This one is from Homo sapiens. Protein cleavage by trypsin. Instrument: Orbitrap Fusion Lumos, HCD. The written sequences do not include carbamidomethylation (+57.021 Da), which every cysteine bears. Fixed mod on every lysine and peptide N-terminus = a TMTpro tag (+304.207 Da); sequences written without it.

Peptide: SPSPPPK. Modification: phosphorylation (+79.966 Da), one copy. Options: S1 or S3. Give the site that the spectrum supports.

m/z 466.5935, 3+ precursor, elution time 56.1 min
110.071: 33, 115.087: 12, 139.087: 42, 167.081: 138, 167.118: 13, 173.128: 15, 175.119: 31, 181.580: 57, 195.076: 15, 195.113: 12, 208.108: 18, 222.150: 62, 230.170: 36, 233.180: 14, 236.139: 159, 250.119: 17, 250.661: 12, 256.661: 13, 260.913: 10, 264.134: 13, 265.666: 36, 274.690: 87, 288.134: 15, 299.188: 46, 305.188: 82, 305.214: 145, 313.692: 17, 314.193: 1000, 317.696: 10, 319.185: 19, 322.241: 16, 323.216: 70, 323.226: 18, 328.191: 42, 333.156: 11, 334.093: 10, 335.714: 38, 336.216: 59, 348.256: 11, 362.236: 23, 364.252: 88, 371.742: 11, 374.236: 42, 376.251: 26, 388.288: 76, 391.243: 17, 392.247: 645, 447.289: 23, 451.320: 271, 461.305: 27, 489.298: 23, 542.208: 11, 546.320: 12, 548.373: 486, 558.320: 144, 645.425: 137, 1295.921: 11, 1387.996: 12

b1 at 392.247 and b2 at 489.298 can be matched with the modification on S3, but not with it on S1. The modification resides on S3; written in full, SPS[+79.9663]PPPK.

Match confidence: high
Annotation:
  167.118 int. PP-CO
  195.113 int. PP
  274.690 y2 2+
  305.214 intact tag
  323.216 y3 2+
  364.252 a1
  371.742 y4 2+
  392.247 b1
  451.320 y1
  461.305 a2
  489.298 b2
  548.373 y2
  558.320 b3-H3PO4
  645.425 y3